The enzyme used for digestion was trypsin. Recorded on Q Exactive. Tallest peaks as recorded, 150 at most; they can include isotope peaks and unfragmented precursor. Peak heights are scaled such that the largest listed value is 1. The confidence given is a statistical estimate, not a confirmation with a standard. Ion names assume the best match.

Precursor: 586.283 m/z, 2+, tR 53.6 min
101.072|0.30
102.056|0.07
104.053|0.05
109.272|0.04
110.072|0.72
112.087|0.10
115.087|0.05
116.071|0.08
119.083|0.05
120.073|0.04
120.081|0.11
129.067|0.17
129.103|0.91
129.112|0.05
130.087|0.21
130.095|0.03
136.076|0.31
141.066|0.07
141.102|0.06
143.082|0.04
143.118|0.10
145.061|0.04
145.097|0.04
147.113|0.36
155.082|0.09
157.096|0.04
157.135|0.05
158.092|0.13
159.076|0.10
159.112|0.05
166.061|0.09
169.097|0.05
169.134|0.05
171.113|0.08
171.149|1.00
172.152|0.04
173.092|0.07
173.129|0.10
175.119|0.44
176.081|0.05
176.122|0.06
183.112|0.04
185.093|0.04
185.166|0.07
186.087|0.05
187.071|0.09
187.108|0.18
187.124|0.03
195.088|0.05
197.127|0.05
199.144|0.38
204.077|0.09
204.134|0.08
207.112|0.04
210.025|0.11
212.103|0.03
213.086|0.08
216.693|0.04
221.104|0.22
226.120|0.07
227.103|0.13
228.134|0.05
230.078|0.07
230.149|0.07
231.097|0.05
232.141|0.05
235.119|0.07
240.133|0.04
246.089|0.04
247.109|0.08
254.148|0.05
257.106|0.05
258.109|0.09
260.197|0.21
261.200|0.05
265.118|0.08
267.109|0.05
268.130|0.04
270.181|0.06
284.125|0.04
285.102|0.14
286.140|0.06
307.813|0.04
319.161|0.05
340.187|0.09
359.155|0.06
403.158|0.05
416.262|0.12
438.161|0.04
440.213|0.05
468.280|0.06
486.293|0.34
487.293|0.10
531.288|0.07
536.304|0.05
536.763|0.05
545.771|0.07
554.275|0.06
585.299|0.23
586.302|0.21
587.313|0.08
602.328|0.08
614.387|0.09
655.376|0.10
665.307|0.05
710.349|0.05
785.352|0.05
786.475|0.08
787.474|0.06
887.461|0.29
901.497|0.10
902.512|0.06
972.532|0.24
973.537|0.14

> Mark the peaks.
102.06 -> imm. E | 104.05 -> imm. M | 110.07 -> imm. H | 112.09 -> imm. R-NH3 | 129.11 -> imm. R | 158.09 -> y1-NH3 | 175.12 -> y1 | 176.12 -> y1 iso1 | 221.10 -> b2-CH4SO | 232.14 -> y2 | 257.11 -> a2 | 285.10 -> b2 | 416.26 -> y4 | 531.29 -> y5 | 602.33 -> y6 | 887.46 -> y9

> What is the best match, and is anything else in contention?
M(ox)HGEVADALGR (0.90)

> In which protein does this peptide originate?
Probable enoyl-CoA hydratase (paaG, A0A0H3LXU8), residues 32 to 42.